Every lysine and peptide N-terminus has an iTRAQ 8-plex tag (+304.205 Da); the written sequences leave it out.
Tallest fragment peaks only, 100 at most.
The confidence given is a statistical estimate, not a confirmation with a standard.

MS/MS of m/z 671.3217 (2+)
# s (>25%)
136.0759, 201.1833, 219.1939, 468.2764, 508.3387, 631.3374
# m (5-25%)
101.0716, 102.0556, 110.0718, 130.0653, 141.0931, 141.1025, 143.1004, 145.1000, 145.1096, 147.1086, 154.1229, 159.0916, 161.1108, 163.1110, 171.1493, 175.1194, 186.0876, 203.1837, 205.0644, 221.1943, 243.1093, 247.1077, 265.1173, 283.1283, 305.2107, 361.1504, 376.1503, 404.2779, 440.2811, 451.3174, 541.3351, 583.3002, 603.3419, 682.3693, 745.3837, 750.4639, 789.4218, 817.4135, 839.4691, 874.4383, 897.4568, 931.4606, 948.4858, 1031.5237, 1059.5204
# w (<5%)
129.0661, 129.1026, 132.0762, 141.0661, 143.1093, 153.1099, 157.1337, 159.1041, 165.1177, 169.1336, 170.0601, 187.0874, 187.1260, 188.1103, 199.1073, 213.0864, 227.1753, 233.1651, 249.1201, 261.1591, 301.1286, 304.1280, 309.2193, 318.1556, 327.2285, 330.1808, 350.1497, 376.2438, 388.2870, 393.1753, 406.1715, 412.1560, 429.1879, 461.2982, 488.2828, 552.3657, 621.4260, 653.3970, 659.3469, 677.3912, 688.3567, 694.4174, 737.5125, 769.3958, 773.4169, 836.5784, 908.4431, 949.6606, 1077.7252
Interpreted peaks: [(283.1283, "y2 +YT"), (468.2764, "b1 +Y"), (631.3374, "b2 +Y"), (817.4135, "b3 +W"), (874.4383, "b4 +G"), (931.4606, "b5 +G"), (1059.5204, "b6 +Q"), (102.0556, "y1-H2O"), (265.1173, "y2-H2O"), (393.1753, "y3-H2O"), (440.2811, "a1"), (603.3419, "a2"), (789.4218, "a3"), (1031.5237, "a6"), (243.1093, "int. GGQ"), (301.1286, "int. WGG"), (406.1715, "int. GGQY"), (429.1879, "int. WGGQ"), (101.0716, "imm Q"), (136.0759, "imm Y"), (159.0916, "imm W"), (305.2107, "intact tag")]
Interpretation: YYWGGQYT - secure
Intensity explained: 43% | Bonds covered: 6 of 7 | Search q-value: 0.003 | Neutral mass: 1340.629 Da | Termini: one end was not made by the enzyme

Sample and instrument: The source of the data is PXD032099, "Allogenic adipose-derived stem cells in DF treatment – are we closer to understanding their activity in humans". The biological material was derived from Homo sapiens. Sample conditions: material: wound scraping; clinical group: neuropathic diabetic foot ulcer. Cleaved with trypsin. Acquisition instrument: Q Exactive. The software merged each recognised isotope cluster into one peak at charge 1.